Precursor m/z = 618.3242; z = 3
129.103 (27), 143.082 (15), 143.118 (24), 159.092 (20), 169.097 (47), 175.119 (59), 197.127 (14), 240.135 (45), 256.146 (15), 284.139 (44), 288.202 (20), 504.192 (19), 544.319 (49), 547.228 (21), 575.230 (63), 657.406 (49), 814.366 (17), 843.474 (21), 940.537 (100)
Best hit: HDGGHAPAAVPWLGALGAR (confidence 90%)
Formula: C83H125N27O22 | Error: +0.8 ppm | Intensity explained: 86% | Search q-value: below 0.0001 | Stretches of unproven order: H1-H5, P7-A9, G14-A18
Peak annotations: 143.08: int AA | 159.09: immonium W | 169.10: int AP | 175.12: y1 | 197.13: int VP | 240.14: int APA | 256.15: int PW-CO | 284.14: int PW | 504.19: b5 | 544.32: y6 | 575.23: b6 | 657.41: y7 | 814.37: b9 | 843.47: y8 | 940.54: y9

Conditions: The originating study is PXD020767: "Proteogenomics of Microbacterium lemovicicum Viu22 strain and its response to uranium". Derived from Microbacterium sp. LEw-1055. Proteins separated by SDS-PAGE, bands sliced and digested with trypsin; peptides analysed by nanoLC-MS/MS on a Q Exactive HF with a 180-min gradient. Recorded for this sample: strain: Viu22. Proteins were digested with trypsin. Instrument | Q Exactive HF.